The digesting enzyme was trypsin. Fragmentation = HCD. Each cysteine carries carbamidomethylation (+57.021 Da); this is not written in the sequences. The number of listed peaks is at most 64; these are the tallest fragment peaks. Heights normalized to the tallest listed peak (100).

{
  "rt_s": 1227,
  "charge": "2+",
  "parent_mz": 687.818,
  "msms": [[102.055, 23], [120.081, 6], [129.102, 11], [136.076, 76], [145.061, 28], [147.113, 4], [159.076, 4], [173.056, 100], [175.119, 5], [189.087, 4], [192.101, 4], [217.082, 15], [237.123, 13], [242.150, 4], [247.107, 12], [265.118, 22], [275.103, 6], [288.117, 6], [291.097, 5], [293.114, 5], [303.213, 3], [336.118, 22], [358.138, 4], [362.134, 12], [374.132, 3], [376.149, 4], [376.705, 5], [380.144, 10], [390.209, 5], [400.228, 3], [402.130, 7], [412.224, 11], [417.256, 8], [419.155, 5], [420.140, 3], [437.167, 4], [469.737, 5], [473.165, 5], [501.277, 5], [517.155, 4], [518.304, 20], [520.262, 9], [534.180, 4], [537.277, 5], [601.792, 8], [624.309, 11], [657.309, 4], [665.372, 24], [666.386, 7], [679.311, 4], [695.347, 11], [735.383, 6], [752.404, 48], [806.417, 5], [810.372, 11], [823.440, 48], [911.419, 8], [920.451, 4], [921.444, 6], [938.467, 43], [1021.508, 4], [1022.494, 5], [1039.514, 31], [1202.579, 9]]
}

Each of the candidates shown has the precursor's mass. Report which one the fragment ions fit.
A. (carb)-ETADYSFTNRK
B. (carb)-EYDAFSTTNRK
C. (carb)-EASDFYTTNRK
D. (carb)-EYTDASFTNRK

Selected: D, (carb)-EYTDASFTNRK.

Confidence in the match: near certain
Marked peaks: 102.055 (Imm-E) | 120.081 (Imm-F) | 129.102 (y(1)-H2O) | 136.076 (Imm-Y) | 145.061 (a(1)) | 147.113 (y(1)) | 159.076 (AS internal) | 173.056 (b(1)) | 189.087 (TD-CO internal) | 217.082 (TD internal) | 237.123 (YT-CO internal) | 247.107 (YT-H2O internal) | 265.118 (YT internal) | 288.117 (TDA internal) | 303.213 (y(2)) | 336.118 (b(2)) | 362.134 (YTD-H2O internal) | 376.705 (y(6)^2) | 380.144 (YTD internal) | 400.228 (y(3)-NH3) | 412.224 (y(7)^2) | 417.256 (y(3)) | 419.155 (b(3)-H2O) | 437.167 (b(3)) | 469.737 (y(8)^2) | 501.277 (y(4)-NH3) | 518.304 (y(4)) | 520.262 (y(9)^2) | 534.180 (b(4)-H2O) | 601.792 (y(10)^2) | 665.372 (y(5)) | 735.383 (y(6)-NH3) | 752.404 (y(6)) | 806.417 (y(7)-NH3) | 823.440 (y(7)) | 920.451 (y(8)-H2O) | 921.444 (y(8)-NH3) | 938.467 (y(8)) | 1021.508 (y(9)-H2O) | 1022.494 (y(9)-NH3) | 1039.514 (y(9)) | 1202.579 (y(10))